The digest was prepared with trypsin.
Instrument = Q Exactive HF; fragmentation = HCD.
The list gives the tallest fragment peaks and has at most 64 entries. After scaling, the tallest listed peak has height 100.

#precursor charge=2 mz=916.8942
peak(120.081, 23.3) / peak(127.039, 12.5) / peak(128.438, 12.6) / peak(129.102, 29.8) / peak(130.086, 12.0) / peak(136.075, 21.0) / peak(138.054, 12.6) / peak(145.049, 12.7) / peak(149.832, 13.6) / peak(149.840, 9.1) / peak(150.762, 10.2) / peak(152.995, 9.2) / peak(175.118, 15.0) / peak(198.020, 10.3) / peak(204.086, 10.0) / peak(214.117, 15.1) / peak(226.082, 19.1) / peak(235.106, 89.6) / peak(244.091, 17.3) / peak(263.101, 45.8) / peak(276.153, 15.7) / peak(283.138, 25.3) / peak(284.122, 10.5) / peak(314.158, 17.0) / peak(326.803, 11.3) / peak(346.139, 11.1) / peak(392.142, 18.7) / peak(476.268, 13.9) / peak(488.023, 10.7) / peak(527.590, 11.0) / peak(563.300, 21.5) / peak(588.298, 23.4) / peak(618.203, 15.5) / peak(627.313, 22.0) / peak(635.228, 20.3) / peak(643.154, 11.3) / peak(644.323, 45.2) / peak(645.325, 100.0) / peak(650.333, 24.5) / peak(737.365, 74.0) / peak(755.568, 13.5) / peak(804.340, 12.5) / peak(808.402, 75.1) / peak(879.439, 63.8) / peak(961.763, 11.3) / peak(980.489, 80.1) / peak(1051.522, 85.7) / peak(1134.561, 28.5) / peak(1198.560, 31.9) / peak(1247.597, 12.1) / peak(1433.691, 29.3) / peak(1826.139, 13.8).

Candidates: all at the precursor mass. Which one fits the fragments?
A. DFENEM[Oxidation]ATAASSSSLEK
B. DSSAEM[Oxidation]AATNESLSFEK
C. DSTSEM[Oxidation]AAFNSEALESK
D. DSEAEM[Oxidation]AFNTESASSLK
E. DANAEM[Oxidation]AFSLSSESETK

A

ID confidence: 99%
Fragment ions:
mz,ion
235.106,a2
1051.522,y11
980.489,y10
808.402,y8
737.365,y7
879.439,y9
263.101,b2
1198.560,y12
129.102,y1-H2O
1134.561,y12-CH4SO
650.333,y6
120.081,imm(F)
563.300,y5
635.228,b5
226.082,int EN-H2O
392.142,b3
244.091,int EN
276.153,y2
618.203,b5-NH3
476.268,y4
130.086,y1-NH3